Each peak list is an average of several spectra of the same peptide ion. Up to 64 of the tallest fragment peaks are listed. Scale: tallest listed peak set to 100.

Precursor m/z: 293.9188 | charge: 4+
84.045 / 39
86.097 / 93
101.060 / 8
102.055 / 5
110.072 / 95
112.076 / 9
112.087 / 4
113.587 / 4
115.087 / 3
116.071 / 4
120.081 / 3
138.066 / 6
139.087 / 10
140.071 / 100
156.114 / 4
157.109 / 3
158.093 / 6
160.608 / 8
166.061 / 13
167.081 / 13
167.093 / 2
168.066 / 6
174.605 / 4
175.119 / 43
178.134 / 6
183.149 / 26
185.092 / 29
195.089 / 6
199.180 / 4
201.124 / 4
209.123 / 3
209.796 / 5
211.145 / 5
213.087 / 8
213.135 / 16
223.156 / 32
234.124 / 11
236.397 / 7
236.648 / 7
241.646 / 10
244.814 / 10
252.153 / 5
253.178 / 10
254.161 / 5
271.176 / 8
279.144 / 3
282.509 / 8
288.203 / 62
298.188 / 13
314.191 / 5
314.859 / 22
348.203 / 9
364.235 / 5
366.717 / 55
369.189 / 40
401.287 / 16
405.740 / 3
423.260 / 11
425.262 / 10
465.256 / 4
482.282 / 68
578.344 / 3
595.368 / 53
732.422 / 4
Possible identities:
1. ETPLHLGHLR (prob. 0.99)
Modified residues: none; Elemental formula: C52H85N17O14; Calculated mass: 1171.6462 Da; Intensity explained: 66%; Backbone bonds with an ion: 8 of 9; Source protein: Flavin prenyltransferase UbiX (ubiX, P0AG03); Position in protein: 124-133; Taxon: Escherichia coli
Annotation: 110.072 -> immonium H, 86.097 -> immonium L/I, 482.282 -> y4, 288.203 -> y2, 366.717 -> y6^2+, 595.368 -> y5, 175.119 -> y1, 84.045 -> immonium E-H2O, 183.149 -> int. PL-CO, 314.859 -> y8^3+, 213.135 -> y3^2+, 298.188 -> y5^2+, 423.260 -> y7^2+, 425.262 -> y3, 241.646 -> y4^2+, 244.814 -> y6^3+, 348.203 -> int. PLH, 282.509 -> y7^3+, 271.176 -> y2-NH3, 213.087 -> b2-H2O, 236.397 -> y8^4+, 236.648 -> y8^4+ isotope, 158.093 -> y1-NH3, 195.089 -> int. GH, 102.055 -> a1, 364.235 -> int. LHL, 211.145 -> int. PL, 465.256 -> y4-NH3, 732.422 -> y6, 112.087 -> immonium R-NH3, 578.344 -> y5-NH3, 157.109 -> y1-H2O, 167.093 -> int. GH-CO

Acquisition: Taxon: Escherichia coli. The peptide ions were fragmented by HCD.